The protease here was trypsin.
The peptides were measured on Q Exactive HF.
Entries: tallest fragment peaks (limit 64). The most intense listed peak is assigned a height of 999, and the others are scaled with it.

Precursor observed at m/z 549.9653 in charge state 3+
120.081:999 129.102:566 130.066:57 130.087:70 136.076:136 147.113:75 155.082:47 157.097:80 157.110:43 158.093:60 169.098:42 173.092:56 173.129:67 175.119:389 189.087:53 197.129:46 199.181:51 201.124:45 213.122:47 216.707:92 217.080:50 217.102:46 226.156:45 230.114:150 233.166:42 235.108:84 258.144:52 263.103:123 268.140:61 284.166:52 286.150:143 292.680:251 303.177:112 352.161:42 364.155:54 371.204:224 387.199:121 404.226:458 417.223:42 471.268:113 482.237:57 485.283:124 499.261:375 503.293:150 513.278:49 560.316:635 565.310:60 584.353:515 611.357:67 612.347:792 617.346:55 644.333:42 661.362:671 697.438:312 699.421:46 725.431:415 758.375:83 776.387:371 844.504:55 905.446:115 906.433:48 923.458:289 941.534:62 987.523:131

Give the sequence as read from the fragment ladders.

For precursor m/z 549.9653 and charge 3+: neutral mass 1646.874 Da.

y ladder from the C-terminus, baseline water + proton = 19.018:
y1 175.119: +156.101 = R
y2 303.177: +128.058 = Q
y3 404.226: +101.049 = T
y4 503.293: +99.067 = V
y5 560.316: +57.023 = G
y6 661.362: +101.046 = T
y7 776.387: +115.025 = D
y8 923.458: +147.071 = F
Last y ion to whole peptide (MH+): 724.42 = an unassigned stretch

In the b series, reading runs from the N-terminus and begins at a proton (1.007):
b 371.204: +370.197 = an unassigned stretch
b 499.261: +128.057 = Q
b 612.347: +113.086 = L/I
b 725.431: +113.084 = L/I
b 987.523: +262.092 = a gap that fits D + F, or M + M (order open)

Reading, N- to C-terminus: [370.197 Da]QLLFDTGVTQR (unresolved stretches are given as masses). Leu and Ile weigh the same, so both are written L.

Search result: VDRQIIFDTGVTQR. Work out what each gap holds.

370.197 = VDR (calculated 370.196)
Its calculated mass is 1646.874 Da, and the precursor gives 1646.874.

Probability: 99%
Assigned peaks:
120.081 imm. F
129.102 GV-CO internal
157.097 GV internal
157.110 y1-H2O
158.093 y1-NH3
173.129 VT-CO internal
175.119 y1
189.087 DT-CO internal
201.124 VT internal
217.080 DT internal
230.114 TQ internal
235.108 FD-CO internal
258.144 TGV internal
263.103 FD internal
286.150 y2-NH3
303.177 y2
371.204 b3
387.199 y3-NH3
404.226 y3
471.268 a4
482.237 b4-NH3
485.283 y4-H2O
499.261 b4
503.293 y4
513.278 DRQI internal
560.316 y5
584.353 a5
612.347 b5
644.333 y6-NH3
661.362 y6
697.438 a6
725.431 b6
758.375 y7-H2O
776.387 y7
905.446 y8-H2O
906.433 y8-NH3
923.458 y8
987.523 b8